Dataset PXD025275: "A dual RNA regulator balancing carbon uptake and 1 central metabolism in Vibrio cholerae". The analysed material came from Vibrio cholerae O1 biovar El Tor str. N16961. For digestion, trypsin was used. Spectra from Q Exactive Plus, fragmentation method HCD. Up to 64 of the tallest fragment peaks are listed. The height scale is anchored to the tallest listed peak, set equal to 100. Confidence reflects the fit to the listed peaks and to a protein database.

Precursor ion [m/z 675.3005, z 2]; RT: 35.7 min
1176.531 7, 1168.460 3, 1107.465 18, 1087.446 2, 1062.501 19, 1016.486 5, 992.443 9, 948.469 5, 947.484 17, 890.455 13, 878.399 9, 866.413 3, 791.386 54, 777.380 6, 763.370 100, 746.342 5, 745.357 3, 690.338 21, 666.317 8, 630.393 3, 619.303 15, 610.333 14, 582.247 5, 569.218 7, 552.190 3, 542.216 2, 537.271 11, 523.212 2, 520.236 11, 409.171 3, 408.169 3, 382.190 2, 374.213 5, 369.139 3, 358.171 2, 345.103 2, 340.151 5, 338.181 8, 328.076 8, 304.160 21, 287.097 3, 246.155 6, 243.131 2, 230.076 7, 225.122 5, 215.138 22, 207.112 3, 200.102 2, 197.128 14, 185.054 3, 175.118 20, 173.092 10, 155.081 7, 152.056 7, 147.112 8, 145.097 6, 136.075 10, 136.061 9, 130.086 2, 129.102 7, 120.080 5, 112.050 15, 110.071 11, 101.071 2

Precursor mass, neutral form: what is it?
It is 1348.586 Da, since (m/z − 1.00728) × 2 gives that value.

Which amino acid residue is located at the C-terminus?
Arginine (R).

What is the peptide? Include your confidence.
ELDNDPEYQAR [99%]

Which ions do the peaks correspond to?
763.370 (y6+), 215.138 (a2+), 175.118 (y1+), 1107.465 (y9+), 537.271 (y4+), 136.075 (imm. Y), 878.399 (y7+), 992.443 (y8+), 666.317 (y5+), 569.218 (b5-H2O+), 246.155 (y2+), 746.342 (y6-NH3+), 374.213 (y3+), 225.122 (b2-H2O+), 340.151 (b3-H2O+), 745.357 (y6-H2O+), 345.103 (int(DND)), 243.131 (b2+), 101.071 (imm. Q), 382.190 (y6++)

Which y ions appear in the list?
y1, y2, y3, y4, y5, y6, y7, y8 and y9.

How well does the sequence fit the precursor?
The theoretical m/z is 675.3020, which gives an error of -2.3 ppm.